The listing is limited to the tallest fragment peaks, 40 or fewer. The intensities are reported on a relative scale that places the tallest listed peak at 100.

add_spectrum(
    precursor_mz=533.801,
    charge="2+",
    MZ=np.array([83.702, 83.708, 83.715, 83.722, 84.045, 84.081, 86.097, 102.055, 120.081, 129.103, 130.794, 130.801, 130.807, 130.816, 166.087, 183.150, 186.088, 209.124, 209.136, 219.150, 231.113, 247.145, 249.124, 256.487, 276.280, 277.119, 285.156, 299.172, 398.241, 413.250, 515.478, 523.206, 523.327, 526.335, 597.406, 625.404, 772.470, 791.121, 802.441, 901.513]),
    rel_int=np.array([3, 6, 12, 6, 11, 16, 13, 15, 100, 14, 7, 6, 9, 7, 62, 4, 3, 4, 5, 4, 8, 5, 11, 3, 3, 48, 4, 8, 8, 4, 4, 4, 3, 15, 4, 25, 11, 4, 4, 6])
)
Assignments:
- y1, 166.09
- b4, 413.25
- b5, 526.34
- b6, 625.40
- b7, 772.47
- b8, 901.51
- y2-H2O, 277.12
- a6, 597.41
- internal GQ, 186.09
- internal VF-CO, 219.15
- internal VF, 247.15
- internal VGQ, 285.16
- internal GQI, 299.17
- internal VGQI, 398.24
- imm. E-H2O, 84.05
- imm. K-NH3, 84.08
- imm. L/I, 86.10
- imm. E, 102.06
- imm. F, 120.08
Putative peptide: KVGQIVFEF
Confidence: secure
Close rivals: n/a
Elemental formula: C52H79N11O13 | Calculated mass: 1065.5859 Da | Intensity explained: 74% | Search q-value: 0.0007 | From protein: Oxidized purine nucleoside triphosphate hydrolase (NUDT1, P36639) | Protein positions: 66-74 | Species: Homo sapiens | Residues whose order the peaks leave open: K1-Q4

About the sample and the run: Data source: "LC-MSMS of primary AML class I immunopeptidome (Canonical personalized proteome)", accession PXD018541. Taxonomy: Homo sapiens. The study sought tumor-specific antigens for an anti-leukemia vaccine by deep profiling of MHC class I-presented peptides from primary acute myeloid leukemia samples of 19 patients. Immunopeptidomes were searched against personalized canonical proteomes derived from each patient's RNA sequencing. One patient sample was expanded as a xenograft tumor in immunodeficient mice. Conditions of this sample: material: leukemic blasts; clinical group: acute myeloid leukemia; extract: MHC class I peptides. The peptides were measured without protease digestion. The mass spectrometer was Q Exactive HF.